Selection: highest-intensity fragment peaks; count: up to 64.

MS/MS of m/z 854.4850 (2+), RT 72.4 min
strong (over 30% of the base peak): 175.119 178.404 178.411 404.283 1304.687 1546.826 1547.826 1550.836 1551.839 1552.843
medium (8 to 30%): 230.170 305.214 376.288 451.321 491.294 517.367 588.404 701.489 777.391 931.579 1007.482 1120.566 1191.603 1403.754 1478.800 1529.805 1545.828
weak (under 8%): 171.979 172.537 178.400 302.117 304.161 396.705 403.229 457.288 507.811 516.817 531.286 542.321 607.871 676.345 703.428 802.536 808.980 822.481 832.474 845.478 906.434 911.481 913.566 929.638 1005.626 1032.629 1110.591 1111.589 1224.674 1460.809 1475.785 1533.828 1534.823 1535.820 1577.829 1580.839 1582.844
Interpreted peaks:
mz,ion
175.12,y1 +R
304.16,y2 +E
403.23,y3 +V
676.35,y5 +C(+57.02)L
777.39,y6 +T
906.43,y7 +E
1007.48,y8 +T
1120.57,y9 +L
1191.60,y10 +A
1304.69,y11 +L
404.28,b1 +(+304.21)-V
517.37,b2 +L
588.40,b3 +A
701.49,b4 +L
802.54,b5 +T
931.58,b6 +E
1032.63,b7 +T
913.57,b6-H2O
376.29,a1
845.48,parent-H2O^2
305.21,tag ion
Rank 1: (+304.21)-VLALTETC(+57.02)LVER
How sure: confident
Matched intensity: 36%
Cleavages seen: 10 of 11
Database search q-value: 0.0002
Protein: DnaJ homolog subfamily C member 13 (DNAJC13, O75165)
Residues: 254-265
Organism: Homo sapiens

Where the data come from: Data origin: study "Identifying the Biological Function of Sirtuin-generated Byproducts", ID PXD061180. Sampled organism(s): Homo sapiens. Conditions of this sample: strain: HCT116; material: cell lysate; extract: soluble fraction after 48-58 °C heat gradient; multiplexed treatments: water control, O-acetyl-ADP-ribose, ADP-ribose, nicotinamide, NAD, AMP (1 mM each). Protein cleavage by trypsin. The instrument was Orbitrap Fusion Lumos, and the fragmentation method was HCD.